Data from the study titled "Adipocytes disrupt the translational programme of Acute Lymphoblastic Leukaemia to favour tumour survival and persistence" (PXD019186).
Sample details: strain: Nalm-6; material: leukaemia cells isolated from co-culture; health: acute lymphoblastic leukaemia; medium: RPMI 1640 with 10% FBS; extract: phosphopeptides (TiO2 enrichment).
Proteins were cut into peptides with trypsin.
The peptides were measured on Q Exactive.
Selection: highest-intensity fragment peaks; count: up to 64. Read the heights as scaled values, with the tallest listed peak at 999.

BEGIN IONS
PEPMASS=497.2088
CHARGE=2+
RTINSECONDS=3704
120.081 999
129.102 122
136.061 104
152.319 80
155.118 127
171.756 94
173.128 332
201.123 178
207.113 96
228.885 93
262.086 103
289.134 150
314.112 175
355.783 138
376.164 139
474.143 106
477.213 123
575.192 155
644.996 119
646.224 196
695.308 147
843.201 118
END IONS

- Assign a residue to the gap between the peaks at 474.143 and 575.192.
  The separation is 101.049, consistent with threonine (T) at residue mass 101.048.

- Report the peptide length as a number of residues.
  8 residues.

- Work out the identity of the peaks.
  Imm-F: 120.081
a2: 173.128
b2: 201.123
internal TC[+57.0215]: 262.086
internal C[+57.0215]K: 289.134
y2: 314.112
y3-H3PO4: 376.164
y3: 474.143
y4-H3PO4: 477.213
y4: 575.192
y5: 646.224

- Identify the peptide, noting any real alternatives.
  LSFATC[+57.0215]KS[+79.9663] (0.98)